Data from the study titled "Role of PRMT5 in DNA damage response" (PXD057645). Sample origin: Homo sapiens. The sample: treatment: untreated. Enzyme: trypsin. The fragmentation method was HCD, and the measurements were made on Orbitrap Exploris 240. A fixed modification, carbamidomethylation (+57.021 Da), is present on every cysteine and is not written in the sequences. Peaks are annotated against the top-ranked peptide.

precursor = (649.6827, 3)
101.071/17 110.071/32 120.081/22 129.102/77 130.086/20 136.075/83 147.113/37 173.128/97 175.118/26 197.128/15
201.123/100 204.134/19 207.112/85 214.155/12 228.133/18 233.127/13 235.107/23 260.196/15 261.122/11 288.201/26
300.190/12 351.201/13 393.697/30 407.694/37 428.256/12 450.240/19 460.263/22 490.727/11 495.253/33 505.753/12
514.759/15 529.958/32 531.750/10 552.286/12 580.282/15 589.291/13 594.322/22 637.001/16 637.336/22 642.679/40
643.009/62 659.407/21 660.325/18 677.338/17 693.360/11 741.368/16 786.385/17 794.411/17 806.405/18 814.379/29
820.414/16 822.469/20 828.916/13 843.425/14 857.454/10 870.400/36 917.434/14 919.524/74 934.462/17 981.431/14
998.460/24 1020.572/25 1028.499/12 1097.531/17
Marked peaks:
* 147.113 = y1
* 260.196 = y2
* 659.407 = y6
* 822.469 = y7
* 919.524 = y8
* 460.263 = y8^2
* 1020.572 = y9
* 235.107 = b2
* 814.379 = b7
* 407.694 = b7^2
* 1028.499 = b9
* 514.759 = b9^2
* 129.102 = y1-H2O
* 130.086 = y1-NH3
* 505.753 = b9-H2O^2
* 207.112 = a2
* 786.385 = a7
* 589.291 = int PYSLQ
* 101.071 = immonium Q
* 110.071 = immonium H
* 136.075 = immonium Y
Putative peptide: AYNKEAHLTPYSLQAIK (99%)
Formula: C89H139N23O26 | Theoretical neutral mass: 1946.0262 Da | Intensity explained: 41% | Precursor neutral mass: 1946.026 Da